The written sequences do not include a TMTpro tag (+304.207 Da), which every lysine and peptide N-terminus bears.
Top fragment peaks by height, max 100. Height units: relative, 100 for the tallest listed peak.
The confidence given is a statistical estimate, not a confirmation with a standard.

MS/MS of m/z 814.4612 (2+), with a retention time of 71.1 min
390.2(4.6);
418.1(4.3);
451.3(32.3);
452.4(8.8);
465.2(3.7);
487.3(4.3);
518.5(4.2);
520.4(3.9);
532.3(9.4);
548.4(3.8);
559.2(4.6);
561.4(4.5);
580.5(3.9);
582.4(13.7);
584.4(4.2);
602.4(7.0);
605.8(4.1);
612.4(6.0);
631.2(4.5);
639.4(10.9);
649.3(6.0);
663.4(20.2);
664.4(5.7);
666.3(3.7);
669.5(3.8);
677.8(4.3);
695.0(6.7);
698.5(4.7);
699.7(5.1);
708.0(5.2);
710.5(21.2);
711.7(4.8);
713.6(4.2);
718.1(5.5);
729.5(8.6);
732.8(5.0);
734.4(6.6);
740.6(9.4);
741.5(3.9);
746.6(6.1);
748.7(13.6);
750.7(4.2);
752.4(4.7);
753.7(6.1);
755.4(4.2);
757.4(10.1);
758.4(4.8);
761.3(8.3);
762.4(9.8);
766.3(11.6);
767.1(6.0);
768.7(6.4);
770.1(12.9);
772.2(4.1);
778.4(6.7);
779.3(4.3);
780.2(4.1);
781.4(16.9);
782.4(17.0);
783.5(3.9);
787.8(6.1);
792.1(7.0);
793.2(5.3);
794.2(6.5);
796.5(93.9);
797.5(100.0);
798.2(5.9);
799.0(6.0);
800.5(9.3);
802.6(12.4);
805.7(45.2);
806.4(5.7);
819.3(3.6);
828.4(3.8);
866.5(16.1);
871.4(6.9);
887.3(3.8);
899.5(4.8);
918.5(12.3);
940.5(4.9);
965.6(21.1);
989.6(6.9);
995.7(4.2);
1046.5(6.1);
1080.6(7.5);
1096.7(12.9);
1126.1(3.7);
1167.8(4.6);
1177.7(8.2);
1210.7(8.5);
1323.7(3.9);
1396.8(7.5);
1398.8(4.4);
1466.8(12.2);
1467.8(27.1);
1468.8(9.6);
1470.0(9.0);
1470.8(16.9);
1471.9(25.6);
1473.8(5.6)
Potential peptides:
- GWDVGVAGMK | confident
Mods: only the fixed ones
Elemental formula: C61[13C]14H120N14[15N]4O19S
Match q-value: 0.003
Protein: 39 kDa FK506-binding nuclear protein (Fkbp39, P54397)
Protein's organism: Drosophila melanogaster
Precursor neutral mass: 1626.908 Da
Marked peaks: {"y1+": 451.3, "y2+": 582.4, "y3+": 639.4, "y4+": 710.5, "y6+": 866.5, "y7+": 965.6, "y8+": 1080.6, "b2+": 548.4, "b3+": 663.4, "b4+": 762.4, "b6+": 918.5, "b7+": 989.6, "b9+": 1177.7, "a2+": 520.4, "a4+": 734.4, "parent-H2O++": 805.7, "y1+ iso1": 452.4, "b3+ iso1": 664.4}

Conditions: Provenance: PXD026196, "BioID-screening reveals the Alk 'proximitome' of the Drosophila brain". Sample source (organism): Drosophila melanogaster. The study maps proteins in proximity to the receptor tyrosine kinase Alk in the Drosophila larval brain by in vivo proximity labelling with BirA*, TurboID and miniTurbo fused to endogenous Alk via CRISPR/Cas9 knock-in. Biotinylated proteins were enriched on streptavidin and quantified by multiplexed TMTpro LC-MS/MS against control brains. Conditions of this sample: material: larval brain; extract: streptavidin pull-down of biotinylated proteins. The peptides come from proteins digested with trypsin. Acquired on Orbitrap Fusion Lumos with CID. The fragment scans are low resolution (about ±0.5 m/z).